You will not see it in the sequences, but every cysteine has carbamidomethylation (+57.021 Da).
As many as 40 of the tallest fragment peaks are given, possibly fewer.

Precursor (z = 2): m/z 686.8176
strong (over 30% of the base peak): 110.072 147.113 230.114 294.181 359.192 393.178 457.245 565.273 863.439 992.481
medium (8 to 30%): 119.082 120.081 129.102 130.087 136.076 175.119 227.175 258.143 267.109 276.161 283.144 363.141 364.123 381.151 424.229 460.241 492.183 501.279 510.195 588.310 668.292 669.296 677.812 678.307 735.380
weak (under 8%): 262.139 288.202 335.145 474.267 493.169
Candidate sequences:
1. ENHEQFSPQTR (prob. 99%)
Modified residues: none
Theoretical neutral mass: 1371.6167 Da
Mass error: +2.8 ppm
Backbone bonds with an ion: 7 of 10
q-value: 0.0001
Residues the ladder does not order: E1-N2, P8-T10
Labelled peaks: 175.119 y1 | 501.279 y4 | 588.310 y5 | 735.380 y6 | 863.439 y7 | 992.481 y8 | 565.273 y9²⁺ | 381.151 b3 | 510.195 b4 | 363.141 b3-H2O | 364.123 b3-NH3 | 492.183 b4-H2O | 493.169 b4-NH3 | 677.812 prec-H2O²⁺ | 678.307 prec-NH3²⁺ | 230.114 int. QT | 267.109 int. HE | 110.072 imm. H | 120.081 imm. F

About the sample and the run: Species listed for the study: Caenorhabditis elegans and Homo sapiens. Digestion was done with trypsin. Instrument: Q Exactive HF, HCD.